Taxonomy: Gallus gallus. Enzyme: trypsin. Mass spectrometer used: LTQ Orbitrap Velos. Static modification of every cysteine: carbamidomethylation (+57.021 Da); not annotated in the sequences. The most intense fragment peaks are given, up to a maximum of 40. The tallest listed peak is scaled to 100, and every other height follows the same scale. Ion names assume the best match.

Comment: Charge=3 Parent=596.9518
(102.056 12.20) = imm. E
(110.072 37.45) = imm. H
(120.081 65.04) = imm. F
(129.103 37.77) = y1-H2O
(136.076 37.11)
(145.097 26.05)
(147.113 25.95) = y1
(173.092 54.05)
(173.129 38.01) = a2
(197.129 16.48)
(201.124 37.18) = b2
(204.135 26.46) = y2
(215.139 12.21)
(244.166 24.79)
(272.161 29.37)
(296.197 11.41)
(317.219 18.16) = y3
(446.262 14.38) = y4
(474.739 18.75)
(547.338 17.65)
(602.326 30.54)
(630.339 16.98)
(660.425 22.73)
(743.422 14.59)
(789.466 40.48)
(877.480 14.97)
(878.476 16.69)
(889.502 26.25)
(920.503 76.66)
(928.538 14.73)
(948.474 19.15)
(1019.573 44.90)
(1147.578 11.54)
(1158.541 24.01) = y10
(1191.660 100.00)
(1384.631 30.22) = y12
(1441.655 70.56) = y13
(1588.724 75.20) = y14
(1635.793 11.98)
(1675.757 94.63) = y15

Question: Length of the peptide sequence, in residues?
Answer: It contains 16 residues.

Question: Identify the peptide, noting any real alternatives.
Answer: ISFGPEHGCCVVELGK [secure]

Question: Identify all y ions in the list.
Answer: y1, y2, y3, y4, y10, y12, y13, y14 and y15.

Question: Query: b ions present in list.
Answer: b2.